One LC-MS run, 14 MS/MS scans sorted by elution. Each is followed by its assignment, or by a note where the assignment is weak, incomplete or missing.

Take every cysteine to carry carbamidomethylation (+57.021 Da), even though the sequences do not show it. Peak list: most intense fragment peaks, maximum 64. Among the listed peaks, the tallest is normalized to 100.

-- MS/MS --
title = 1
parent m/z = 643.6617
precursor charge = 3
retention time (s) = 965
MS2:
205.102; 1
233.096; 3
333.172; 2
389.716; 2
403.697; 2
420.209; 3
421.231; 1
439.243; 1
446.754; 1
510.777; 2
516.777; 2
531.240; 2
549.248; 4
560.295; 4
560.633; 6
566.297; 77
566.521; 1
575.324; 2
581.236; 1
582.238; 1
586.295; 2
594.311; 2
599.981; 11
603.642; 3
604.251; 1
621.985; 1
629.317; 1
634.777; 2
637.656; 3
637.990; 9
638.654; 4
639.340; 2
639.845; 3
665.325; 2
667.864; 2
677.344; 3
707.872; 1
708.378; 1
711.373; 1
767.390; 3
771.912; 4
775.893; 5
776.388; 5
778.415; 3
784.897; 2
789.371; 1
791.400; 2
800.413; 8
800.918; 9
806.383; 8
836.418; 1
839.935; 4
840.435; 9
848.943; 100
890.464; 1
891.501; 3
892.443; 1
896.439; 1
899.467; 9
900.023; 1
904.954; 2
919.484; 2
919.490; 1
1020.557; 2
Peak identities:
- 205.102: a2
- 233.096: b2
- 403.697: y7++
- 420.209: y4
- 439.243: int(PGQR)
- 516.777: y9++
- 531.240: y5-H2O
- 549.248: y5
- 566.297: y15+++
- 599.981: y16+++
- 637.656: precursor-H2O+++
- 637.990: precursor-NH3+++
- 677.344: y6
- 707.872: y12++
- 708.378: y12++ isotope
- 771.912: y13++
- 789.371: y7-NH3
- 791.400: y14-H2O++
- 800.413: y14++
- 800.918: y14++ isotope
- 806.383: y7
- 839.935: y15-H2O++
- 840.435: y15-NH3++
- 848.943: y15++
- 890.464: y16-H2O++
- 899.467: y16++
- 919.484: y8
Ranked matches:
- MTPGQRPELIEKEGSEK, confident, 99%
Precursor mass error: -2.1 ppm
Bonds covered: 11 of 16
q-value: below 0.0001

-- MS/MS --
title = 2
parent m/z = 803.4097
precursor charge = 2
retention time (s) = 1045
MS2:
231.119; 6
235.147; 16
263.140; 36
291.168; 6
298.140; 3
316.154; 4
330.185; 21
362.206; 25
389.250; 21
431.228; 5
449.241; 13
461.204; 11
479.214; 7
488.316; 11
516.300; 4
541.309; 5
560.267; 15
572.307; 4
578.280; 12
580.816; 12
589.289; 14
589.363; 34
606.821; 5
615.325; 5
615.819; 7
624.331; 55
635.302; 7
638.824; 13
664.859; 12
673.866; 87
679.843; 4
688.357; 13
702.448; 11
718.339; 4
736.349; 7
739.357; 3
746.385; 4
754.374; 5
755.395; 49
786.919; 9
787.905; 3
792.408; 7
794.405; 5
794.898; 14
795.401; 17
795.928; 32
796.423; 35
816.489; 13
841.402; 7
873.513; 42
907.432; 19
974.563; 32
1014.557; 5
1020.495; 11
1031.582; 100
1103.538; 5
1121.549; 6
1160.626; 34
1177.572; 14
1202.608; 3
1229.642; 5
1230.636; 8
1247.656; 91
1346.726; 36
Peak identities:
- 231.119: b2
- 291.168: y3
- 330.185: b3
- 541.309: y5
- 589.289: y11++
- 638.824: y12++
- 679.843: y13-NH3++
- 688.357: y13++
- 792.408: y7
- 794.405: precursor-H2O++
- 794.898: precursor-NH3++
- 795.401: precursor-NH3++ isotope
- 907.432: y8
- 1177.572: y11
Ranked matches:
- VMVVGNVDNHHLSGK, probable, 90%
Precursor mass error: -2.8 ppm
Bonds covered: 7 of 14
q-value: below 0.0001

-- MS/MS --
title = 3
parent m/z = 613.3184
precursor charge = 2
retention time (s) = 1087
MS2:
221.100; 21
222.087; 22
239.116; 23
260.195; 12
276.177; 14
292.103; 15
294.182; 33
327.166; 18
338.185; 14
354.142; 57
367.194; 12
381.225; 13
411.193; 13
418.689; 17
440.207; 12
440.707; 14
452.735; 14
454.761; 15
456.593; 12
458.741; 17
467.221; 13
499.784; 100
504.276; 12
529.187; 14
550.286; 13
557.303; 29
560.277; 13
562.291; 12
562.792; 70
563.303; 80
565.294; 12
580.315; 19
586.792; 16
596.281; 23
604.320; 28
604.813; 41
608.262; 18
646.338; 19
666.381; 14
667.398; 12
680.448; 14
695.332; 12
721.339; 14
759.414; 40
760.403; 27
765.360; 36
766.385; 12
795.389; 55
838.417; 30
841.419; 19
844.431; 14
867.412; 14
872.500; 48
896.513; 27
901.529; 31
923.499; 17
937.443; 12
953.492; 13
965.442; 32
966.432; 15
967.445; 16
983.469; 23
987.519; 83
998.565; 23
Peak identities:
- 221.100: b2-H2O
- 239.116: b2
- 294.182: y2
- 354.142: b3
- 467.221: b4
- 562.291: b5-H2O
- 562.792: y9++
- 580.315: b5
- 604.320: precursor-H2O++
- 604.813: precursor-NH3++
- 646.338: y5
- 759.414: y6
- 795.389: b7
- 872.500: y7
- 987.519: y8
Ranked matches:
- THDILNTHFK, confident, 99%
Precursor mass error: -2.3 ppm
Bonds covered: 7 of 9
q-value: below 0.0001

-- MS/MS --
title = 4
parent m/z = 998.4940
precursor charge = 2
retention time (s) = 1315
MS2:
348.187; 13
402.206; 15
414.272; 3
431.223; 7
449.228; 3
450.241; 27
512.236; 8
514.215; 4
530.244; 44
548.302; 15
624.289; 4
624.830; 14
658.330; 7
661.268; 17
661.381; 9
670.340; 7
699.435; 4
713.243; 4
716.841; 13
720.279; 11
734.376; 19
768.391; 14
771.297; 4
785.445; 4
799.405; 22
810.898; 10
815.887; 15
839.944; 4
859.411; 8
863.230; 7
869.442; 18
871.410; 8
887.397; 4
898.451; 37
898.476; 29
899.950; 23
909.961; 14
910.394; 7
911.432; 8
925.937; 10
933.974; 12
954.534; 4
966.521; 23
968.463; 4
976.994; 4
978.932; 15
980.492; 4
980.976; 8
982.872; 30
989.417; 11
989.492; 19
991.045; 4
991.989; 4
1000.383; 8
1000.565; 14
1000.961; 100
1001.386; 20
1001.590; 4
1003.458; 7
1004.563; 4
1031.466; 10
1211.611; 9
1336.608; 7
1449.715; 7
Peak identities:
- 348.187: y3
- 431.223: y4-H2O
- 449.228: y4
- 512.236: b5-H2O
- 530.244: b5
- 548.302: y5
- 658.330: b6
- 661.381: y6
- 768.391: b7-H2O
- 815.887: b15-H2O++
- 859.411: b16-H2O++
- 898.451: y16++
- 966.521: y9
- 989.492: precursor-H2O++
- 1449.715: y13-NH3
Ranked matches:
- AETIDKQEDGTFIVTSNK, possible, 60%
- AETVEKQEDGTFIVTSNK, unlikely, 30%
Different peptides fit this precursor.

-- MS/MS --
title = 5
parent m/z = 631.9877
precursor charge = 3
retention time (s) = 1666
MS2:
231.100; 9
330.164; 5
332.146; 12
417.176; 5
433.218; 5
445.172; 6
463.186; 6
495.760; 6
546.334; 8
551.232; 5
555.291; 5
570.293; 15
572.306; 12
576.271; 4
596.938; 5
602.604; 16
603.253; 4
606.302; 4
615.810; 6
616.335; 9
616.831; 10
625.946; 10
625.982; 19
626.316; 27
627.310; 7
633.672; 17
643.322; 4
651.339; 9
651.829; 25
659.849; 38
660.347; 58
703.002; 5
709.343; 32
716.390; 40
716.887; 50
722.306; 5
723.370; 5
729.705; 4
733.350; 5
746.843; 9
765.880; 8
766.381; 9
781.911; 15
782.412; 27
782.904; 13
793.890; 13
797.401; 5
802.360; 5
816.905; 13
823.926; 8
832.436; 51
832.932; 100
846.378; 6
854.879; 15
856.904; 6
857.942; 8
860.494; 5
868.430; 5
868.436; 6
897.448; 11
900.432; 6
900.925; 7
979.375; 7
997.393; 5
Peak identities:
- 231.100: b2
- 330.164: int(SLE)
- 332.146: b3
- 445.172: b4-H2O
- 463.186: b4
- 546.334: y4
- 555.291: y14+++
- 576.271: b5
- 616.335: y10++
- 625.982: precursor-H2O+++
- 626.316: precursor-NH3+++
- 651.339: y11-NH3++
- 659.849: y11++
- 660.347: y11++ isotope
- 716.390: y12++
- 716.887: y12++ isotope
- 781.911: y13++
- 782.412: y13++ isotope
- 823.926: y14-NH3++
- 832.436: y14++
- 832.932: y14++ isotope
- 860.494: y7
Ranked matches:
- TETMISLEESINDKKR, probable, 90%
Precursor mass error: -5.3 ppm
Bonds covered: 7 of 15
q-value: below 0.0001

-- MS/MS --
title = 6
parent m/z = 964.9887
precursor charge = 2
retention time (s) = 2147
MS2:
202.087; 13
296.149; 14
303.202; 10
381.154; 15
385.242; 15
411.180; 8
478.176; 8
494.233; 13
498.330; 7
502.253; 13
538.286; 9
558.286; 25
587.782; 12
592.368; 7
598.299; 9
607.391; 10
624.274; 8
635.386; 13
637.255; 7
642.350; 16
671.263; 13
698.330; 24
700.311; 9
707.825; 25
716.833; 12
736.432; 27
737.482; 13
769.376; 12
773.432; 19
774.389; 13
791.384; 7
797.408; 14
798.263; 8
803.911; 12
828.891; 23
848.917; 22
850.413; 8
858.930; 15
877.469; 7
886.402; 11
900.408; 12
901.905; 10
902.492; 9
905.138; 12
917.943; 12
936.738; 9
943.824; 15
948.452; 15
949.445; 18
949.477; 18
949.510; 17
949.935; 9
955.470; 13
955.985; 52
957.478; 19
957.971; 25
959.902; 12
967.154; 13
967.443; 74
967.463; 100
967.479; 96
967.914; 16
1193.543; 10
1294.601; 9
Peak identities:
- 385.242: b4
- 494.233: y4
- 498.330: b5
- 607.391: a6
- 635.386: b6
- 707.825: y13-NH3++
- 736.432: b7
- 848.917: y16-H2O++
- 955.985: precursor-H2O++
- 1193.543: y11
- 1294.601: y12
Ranked matches:
- TLLGIHTPDSGTIEFDGR, probable, 90%
Precursor mass error: -0.6 ppm
Bonds covered: 5 of 17
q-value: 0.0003

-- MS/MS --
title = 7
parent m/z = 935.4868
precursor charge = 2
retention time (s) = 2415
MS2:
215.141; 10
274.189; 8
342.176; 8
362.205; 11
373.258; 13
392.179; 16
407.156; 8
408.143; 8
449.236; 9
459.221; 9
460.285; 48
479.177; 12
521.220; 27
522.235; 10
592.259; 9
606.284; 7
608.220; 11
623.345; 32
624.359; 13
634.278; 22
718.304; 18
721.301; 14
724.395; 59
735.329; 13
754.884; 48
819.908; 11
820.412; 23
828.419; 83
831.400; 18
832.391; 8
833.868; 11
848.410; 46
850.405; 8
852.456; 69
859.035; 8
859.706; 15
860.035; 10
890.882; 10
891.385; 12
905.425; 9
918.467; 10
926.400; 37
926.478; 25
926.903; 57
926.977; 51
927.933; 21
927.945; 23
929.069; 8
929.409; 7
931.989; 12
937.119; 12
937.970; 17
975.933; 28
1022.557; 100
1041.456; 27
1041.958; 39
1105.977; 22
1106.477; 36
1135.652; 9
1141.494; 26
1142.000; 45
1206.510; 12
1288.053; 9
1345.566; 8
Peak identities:
- 215.141: b2
- 274.189: y2
- 362.205: b3
- 373.258: y3
- 407.156: int(FSGD)
- 449.236: b4
- 460.285: y4
- 623.345: y5
- 718.304: b7-NH3
- 724.395: y6
- 735.329: b7
- 754.884: y14++
- 819.908: y15-NH3++
- 820.412: a8
- 828.419: y15++
- 848.410: b8
- 852.456: y7
- 905.425: b9
- 926.478: precursor-H2O++
- 926.977: precursor-NH3++
- 1022.557: y9
- 1135.652: y10
Ranked matches:
- TLFSGDNLGLQTYSVVR, confident, 99%
Precursor mass error: -2.2 ppm
Bonds covered: 12 of 16
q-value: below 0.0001
Another precursor seems to contribute: IDYEAEMVADYEHTELSEDGFNPK, charge 3, m/z 934.74; its peaks: b3 392.179, b4 521.220, b5 592.259, b6 721.301

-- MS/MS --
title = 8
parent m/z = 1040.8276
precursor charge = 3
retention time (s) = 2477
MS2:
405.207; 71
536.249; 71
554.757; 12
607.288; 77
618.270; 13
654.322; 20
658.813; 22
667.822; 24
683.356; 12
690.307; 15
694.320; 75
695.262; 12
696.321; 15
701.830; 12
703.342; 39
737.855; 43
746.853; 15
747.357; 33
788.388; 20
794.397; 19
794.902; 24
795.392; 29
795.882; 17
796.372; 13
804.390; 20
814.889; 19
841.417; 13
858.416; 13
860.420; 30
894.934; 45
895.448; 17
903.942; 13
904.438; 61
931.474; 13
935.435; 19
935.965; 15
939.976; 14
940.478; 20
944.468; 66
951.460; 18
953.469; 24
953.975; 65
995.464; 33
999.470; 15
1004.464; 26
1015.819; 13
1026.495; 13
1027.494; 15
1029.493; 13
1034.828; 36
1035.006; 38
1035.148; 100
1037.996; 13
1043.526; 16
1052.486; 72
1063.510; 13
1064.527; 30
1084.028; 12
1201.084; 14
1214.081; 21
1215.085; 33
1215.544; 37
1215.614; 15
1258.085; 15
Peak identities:
- 405.207: y4
- 536.249: y5
- 607.288: y6
- 658.813: b12-H2O++
- 667.822: b12++
- 694.320: y7
- 703.342: b13++
- 737.855: b14-H2O++
- 746.853: b14++
- 794.397: b15-H2O++
- 794.902: b15-H2O++ isotope
- 804.390: b7
- 814.889: y16++
- 858.416: y17++
- 860.420: b16++
- 894.934: b17-H2O++
- 903.942: b17++
- 935.435: b8
- 944.468: b18-H2O++
- 953.469: b18++
- 995.464: y10
- 1026.495: b19-NH3++
- 1034.828: precursor-H2O+++
- 1035.006: b19++
- 1035.148: precursor-NH3+++
- 1052.486: y11
- 1063.510: b20++
- 1214.081: b23++
- 1215.544: y12
Ranked matches:
- LKEQM[Oxidation]ASMTANIASLNSVYGGMLSAMSNKG, possible, 60%
- LKEQMASM[Oxidation]TANIASLNSVYGGMLSAMSNKG, unlikely, 25%
Same sequence; the site is what is uncertain.

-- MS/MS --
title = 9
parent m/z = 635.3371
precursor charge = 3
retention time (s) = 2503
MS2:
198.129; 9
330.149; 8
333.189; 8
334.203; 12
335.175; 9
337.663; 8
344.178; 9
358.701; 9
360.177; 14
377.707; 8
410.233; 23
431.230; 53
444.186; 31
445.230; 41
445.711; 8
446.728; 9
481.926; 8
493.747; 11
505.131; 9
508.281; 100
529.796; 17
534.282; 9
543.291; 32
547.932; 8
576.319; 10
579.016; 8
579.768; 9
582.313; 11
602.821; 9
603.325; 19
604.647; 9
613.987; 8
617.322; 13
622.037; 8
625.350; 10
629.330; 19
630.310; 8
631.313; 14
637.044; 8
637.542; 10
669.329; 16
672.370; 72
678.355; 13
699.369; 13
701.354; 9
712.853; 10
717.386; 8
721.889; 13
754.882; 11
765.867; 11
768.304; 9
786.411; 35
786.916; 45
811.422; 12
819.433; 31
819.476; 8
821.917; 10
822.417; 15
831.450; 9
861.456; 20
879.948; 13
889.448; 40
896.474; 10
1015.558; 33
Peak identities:
- 333.189: y2
- 444.186: b4
- 445.230: b8++
- 493.747: b9++
- 508.281: y8++
- 534.282: b10-H2O++
- 543.291: b10++
- 629.330: precursor-H2O+++
- 672.370: y5
- 721.889: b13++
- 786.411: b14++
- 786.916: b14++ isotope
- 819.433: y6
- 861.456: a8
- 889.448: b8
- 1015.558: y8
Ranked matches:
- RDGDKLGFPVFPLEWK, probable, 90%
Precursor mass error: -5.1 ppm
Bonds covered: 7 of 15
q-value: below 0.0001

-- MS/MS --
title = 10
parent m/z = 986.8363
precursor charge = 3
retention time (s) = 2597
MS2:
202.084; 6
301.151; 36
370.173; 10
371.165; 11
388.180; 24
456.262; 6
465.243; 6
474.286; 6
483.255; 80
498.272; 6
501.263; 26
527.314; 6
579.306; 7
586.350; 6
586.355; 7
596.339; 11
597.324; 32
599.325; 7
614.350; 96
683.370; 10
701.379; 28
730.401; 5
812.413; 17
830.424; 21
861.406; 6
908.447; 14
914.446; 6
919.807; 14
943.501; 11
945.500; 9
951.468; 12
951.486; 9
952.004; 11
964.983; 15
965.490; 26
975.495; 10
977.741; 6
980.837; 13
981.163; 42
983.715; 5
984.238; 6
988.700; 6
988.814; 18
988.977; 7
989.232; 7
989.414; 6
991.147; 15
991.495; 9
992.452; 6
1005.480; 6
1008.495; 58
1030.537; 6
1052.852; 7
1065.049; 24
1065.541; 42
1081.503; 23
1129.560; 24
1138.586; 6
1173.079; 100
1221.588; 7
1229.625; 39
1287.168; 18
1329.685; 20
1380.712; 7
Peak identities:
- 202.084: b2
- 301.151: b3
- 370.173: b4-H2O
- 388.180: b4
- 483.255: b5-H2O
- 501.263: b5
- 586.355: a6
- 596.339: b6-H2O
- 597.324: b6-NH3
- 614.350: b6
- 683.370: b7-H2O
- 701.379: b7
- 812.413: b8-H2O
- 830.424: b8
- 908.447: y15++
- 919.807: y24+++
- 943.501: b9
- 945.500: y8
- 964.983: y16++
- 965.490: y16++ isotope
- 980.837: precursor-H2O+++
- 981.163: precursor-NH3+++
- 1008.495: y17++
- 1030.537: b10
- 1065.049: y18++
- 1065.541: y18++ isotope
- 1129.560: y19++
- 1173.079: y20++
- 1229.625: y21++
- 1329.685: y23++
Ranked matches:
- SNVSLLSEISIYTYEGEKPLTEVMQK, probable, 90%
Precursor mass error: -2.5 ppm
Bonds covered: 11 of 25
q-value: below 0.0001

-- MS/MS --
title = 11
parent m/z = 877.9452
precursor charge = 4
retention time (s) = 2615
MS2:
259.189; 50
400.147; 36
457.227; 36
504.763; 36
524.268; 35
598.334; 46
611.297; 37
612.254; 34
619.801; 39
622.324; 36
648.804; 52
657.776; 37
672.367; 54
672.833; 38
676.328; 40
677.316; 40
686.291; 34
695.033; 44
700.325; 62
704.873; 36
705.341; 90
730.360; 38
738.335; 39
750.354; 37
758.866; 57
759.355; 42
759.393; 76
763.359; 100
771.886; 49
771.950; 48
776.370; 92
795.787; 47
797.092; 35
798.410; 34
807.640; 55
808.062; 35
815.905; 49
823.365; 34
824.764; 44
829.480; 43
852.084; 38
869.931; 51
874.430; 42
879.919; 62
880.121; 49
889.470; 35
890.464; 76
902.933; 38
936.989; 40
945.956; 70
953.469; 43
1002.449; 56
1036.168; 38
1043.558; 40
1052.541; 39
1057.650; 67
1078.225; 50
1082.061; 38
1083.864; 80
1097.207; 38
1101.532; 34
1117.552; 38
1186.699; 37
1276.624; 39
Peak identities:
- 648.804: b11++
- 705.341: y6
- 758.866: y13-NH3++
- 759.355: y7-NH3
- 776.370: y7
- 815.905: y14++
- 889.470: y8
- 1083.864: b28+++
- 1117.552: y10
Ranked matches:
- FLTDYNKDAIDEVLLKPWTEEVLADNESLK, possible, 60%
- something else, possible, 40%

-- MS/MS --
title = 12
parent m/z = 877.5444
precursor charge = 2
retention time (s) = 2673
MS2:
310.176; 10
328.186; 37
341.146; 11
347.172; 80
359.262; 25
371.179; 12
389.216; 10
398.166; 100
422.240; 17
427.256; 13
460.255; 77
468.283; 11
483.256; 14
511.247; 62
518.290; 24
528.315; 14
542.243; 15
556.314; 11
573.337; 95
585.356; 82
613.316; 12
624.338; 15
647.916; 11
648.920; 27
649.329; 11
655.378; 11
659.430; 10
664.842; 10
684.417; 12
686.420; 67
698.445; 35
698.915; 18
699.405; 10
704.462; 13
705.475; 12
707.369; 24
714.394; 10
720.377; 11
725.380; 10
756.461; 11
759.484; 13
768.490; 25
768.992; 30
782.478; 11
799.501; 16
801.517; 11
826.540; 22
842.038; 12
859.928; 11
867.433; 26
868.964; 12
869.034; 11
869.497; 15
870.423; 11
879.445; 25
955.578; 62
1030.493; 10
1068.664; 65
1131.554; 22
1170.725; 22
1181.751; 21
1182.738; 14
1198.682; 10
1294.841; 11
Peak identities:
- 347.172: b3
- 359.262: y3
- 389.216: int(FQL)
- 460.255: b4
- 468.283: int(EKLP)
- 556.314: b5-NH3
- 573.337: b5
- 585.356: y5
- 647.916: y11++
- 686.420: b6
- 698.445: y6
- 704.462: y12++
- 759.484: y13-H2O++
- 768.490: y13++
- 768.992: y13++ isotope
- 782.478: b7-NH3
- 799.501: b7
- 826.540: y7
- 842.038: y14++
- 869.034: precursor-NH3++
- 955.578: y8
- 1068.664: y9
- 1181.751: y10
- 1294.841: y11
Ranked matches:
- AFQLLLLEKLPELVK, confident, 99%
Precursor mass error: -0.6 ppm
Bonds covered: 11 of 14
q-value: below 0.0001

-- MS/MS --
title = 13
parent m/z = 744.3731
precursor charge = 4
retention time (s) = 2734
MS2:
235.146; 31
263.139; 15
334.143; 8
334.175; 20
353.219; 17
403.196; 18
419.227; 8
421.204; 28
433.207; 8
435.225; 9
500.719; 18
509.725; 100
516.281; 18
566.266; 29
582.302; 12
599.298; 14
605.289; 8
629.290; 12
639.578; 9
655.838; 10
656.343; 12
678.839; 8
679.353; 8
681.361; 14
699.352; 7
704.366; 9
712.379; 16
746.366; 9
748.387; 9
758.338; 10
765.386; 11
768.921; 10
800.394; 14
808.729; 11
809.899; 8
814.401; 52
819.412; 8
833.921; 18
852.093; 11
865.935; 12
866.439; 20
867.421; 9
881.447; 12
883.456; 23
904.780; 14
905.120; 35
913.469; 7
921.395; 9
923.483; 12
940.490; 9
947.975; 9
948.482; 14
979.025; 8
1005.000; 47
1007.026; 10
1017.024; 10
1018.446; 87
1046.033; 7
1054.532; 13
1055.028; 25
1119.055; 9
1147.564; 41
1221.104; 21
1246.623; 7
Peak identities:
- 235.146: a2
- 263.139: b2
- 334.175: b3
- 403.196: b4-H2O
- 419.227: int(ASLF)
- 421.204: b4
- 433.207: int(FGEV)
- 500.719: y8-H2O++
- 509.725: y8++
- 516.281: b5-H2O
- 566.266: y9++
- 629.290: y5
- 678.839: y24++++
- 679.353: y11++
- 681.361: b6
- 746.366: y19+++
- 758.338: y6
- 765.386: y20+++
- 800.394: b15-H2O++
- 814.401: y21+++
- 833.921: y14++
- 852.093: y22+++
- 865.935: b16++
- 866.439: b16++ isotope
- 867.421: b8
- 883.456: y15++
- 904.780: y24+++
- 905.120: y24+++ isotope
- 913.469: b17-H2O++
- 921.395: y7
- 947.975: y16++
- 948.482: b9-H2O
- 979.025: b18++
- 1005.000: y17++
- 1018.446: y8
- 1046.033: y18-NH3++
- 1054.532: y18++
- 1055.028: y18++ isotope
- 1119.055: y19++
- 1147.564: y20++
- 1221.104: y21++
Ranked matches:
- YVASLFGEVNEVATHLLLPYEDETHK, confident, 99%
Precursor mass error: -4.3 ppm
Bonds covered: 18 of 25
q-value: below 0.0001

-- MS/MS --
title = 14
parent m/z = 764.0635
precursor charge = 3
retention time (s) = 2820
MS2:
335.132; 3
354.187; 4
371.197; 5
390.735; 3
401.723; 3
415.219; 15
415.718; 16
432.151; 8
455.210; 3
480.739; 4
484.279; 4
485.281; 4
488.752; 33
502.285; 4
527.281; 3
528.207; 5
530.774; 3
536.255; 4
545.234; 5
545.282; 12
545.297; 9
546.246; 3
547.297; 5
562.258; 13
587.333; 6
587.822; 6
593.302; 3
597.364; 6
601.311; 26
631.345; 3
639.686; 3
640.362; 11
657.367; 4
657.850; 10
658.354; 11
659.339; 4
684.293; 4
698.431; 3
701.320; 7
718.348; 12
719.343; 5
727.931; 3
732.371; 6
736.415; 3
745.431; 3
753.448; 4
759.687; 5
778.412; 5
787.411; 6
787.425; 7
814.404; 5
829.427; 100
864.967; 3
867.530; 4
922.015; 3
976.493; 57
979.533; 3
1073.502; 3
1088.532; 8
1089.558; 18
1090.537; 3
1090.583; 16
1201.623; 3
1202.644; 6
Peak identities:
- 335.132: b3
- 415.219: y7++
- 415.718: y7++ isotope
- 432.151: b4-NH3
- 455.210: int(PEID)
- 488.752: y8++
- 545.234: b5-NH3
- 545.297: y9++
- 562.258: b5
- 701.320: b7-NH3
- 718.348: b7
- 732.371: y6
- 778.412: y13-NH3++
- 814.404: b8-NH3
- 829.427: y7
- 864.967: y15++
- 976.493: y8
- 1088.532: b10
- 1201.623: b11
- 1202.644: y10
Ranked matches:
- GNYNLGVLEQIIFPEIDIDK, probable, 90%
Precursor mass error: -9.0 ppm
Bonds covered: 8 of 19
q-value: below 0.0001

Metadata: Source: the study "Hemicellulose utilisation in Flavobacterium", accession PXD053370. The sample is from Flavobacterium sp. F52. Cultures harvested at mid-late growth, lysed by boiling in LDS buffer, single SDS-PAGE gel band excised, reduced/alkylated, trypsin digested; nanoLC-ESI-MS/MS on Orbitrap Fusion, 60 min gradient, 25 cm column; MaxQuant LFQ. The sample: strain: DSM2064 (UW101); material: whole cells; medium: minimal A medium with glucose. The protease used was trypsin. Measured on Orbitrap Fusion.